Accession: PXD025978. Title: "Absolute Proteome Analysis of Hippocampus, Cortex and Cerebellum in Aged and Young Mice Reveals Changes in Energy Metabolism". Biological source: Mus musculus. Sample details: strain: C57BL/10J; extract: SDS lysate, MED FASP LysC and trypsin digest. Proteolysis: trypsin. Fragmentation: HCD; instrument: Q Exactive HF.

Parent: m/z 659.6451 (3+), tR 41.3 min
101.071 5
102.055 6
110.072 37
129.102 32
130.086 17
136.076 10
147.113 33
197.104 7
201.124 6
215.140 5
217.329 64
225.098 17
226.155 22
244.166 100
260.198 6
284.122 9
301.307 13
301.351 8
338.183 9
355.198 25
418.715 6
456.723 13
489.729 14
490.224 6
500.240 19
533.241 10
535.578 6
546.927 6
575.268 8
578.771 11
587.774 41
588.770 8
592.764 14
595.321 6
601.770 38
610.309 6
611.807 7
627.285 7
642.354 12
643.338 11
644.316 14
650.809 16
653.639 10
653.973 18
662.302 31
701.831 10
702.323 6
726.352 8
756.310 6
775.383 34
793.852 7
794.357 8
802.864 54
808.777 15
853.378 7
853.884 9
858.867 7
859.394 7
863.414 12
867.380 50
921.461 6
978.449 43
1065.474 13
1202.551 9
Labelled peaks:
m/z 147.11: y1 +K
m/z 244.17: y2 +P
m/z 575.27: y5 +SDE
m/z 662.30: y6 +S
m/z 775.38: y7 +L
m/z 456.72: y8^2 +H
m/z 500.24: y9^2 +S
m/z 595.32: b5
m/z 726.35: b6 +M
m/z 863.41: b7 +H
m/z 978.45: b8 +D
m/z 489.73: b8^2
m/z 1065.47: b9 +S
m/z 533.24: b9^2
m/z 1202.55: b10 +H
m/z 601.77: b10^2
m/z 701.83: b12^2 +LS
m/z 802.86: b14^2 +SD
m/z 867.38: b15^2 +E
m/z 129.10: y1-H2O
m/z 130.09: y1-NH3
m/z 226.16: y2-H2O
m/z 355.20: y3-H2O
m/z 592.76: b10-H2O^2
m/z 793.85: b14-H2O^2
m/z 794.36: b14-NH3^2
m/z 858.87: b15-NH3^2
m/z 653.64: precursor-H2O^3
m/z 653.97: precursor-NH3^3
m/z 197.10: internal SH-CO
m/z 201.12: internal LS
m/z 225.10: internal SH
m/z 338.18: internal SHL
m/z 101.07: immonium Q
m/z 102.06: immonium E
m/z 110.07: immonium H
Putative IDs:
1. [Gln->pyro-Glu]-QVEVRMHDSHLSSDEPK: 99%
Modified residues: cyclisation to pyroglutamate on the N-terminus
Calculated monoisotopic mass: 1975.9058 Da
Precursor mass error: +3.9 ppm
Intensity explained: 70%
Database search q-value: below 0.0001
Source protein: Excitatory amino acid transporter 2 (Slc1a2, P43006)
Measured neutral mass: 1975.913 Da